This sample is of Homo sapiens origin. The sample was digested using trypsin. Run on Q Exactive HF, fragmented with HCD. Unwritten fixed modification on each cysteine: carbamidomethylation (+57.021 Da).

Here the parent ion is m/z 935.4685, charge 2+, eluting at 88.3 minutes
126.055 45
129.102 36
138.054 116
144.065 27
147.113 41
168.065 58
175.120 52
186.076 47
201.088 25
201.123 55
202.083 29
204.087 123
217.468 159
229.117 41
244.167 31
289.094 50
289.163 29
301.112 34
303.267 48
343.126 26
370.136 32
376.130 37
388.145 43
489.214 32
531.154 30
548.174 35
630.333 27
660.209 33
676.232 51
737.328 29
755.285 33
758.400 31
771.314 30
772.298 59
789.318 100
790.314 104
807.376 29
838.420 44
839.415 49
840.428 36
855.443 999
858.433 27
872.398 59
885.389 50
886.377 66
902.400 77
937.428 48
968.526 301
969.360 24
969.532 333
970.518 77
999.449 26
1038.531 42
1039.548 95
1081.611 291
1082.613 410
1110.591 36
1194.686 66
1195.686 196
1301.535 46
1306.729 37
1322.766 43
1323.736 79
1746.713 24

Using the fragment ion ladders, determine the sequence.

Precursor neutral mass is 1868.922 Da (m/z 935.4685, charge state 2+).

For the y series, read from the C-terminus and start from water plus a proton (19.018):
y1 175.120: +156.102 = R
y2 289.163: +114.043 = N
y(n) 630.333: +341.170 = a gap of unknown composition
y(n) 758.400: +128.067 = Q
y(n) 855.443: +97.043 = P
y(n) 968.526: +113.083 = L/I
y(n) 1081.611: +113.085 = L/I
y(n) 1194.686: +113.075 = L/I
Whole peptide (MH+) minus the last y ion: 675.24 = a gap of unknown composition

Here is the b series, read from the N-terminus and starting from a proton (1.007):
b(n) 301.112: +300.105 = a gap that could be H + Y, or N + W
b(n) 388.145: +87.033 = S
b(n) 548.174: +160.029 = C(+57.02)
b(n) 676.232: +128.058 = Q
b(n) 789.318: +113.086 = L/I
b(n) 902.400: +113.082 = L/I

Combined: (300.105 Da)SCQLLLPQ(341.170 Da)NR. These steps give only the mass of each gap. L stands for leucine or isoleucine, which have the same mass.

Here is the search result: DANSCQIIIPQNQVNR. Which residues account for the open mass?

300.105 = DAN (calculated 300.107)
341.170 = NQV (calculated 341.170)
The peptide's calculated mass is 1868.916 Da.

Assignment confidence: confident, 99%
Marked peaks: [(175.120, "y1"), (202.083, "int(NS)"), (289.094, "int(CQ)"), (289.163, "y2"), (301.112, "b3"), (370.136, "b4-H2O"), (376.130, "int(SCQ)"), (388.145, "b4"), (489.214, "int(SCQI)"), (531.154, "b5-NH3"), (548.174, "b5"), (630.333, "y5"), (676.232, "b6"), (758.400, "y6"), (771.314, "b7-H2O"), (772.298, "b7-NH3"), (789.318, "b7"), (838.420, "y7-NH3"), (855.443, "y7"), (885.389, "b8-NH3"), (902.400, "b8"), (968.526, "y8"), (969.532, "y8 iso1"), (1081.611, "y9"), (1194.686, "y10"), (1322.766, "y11")]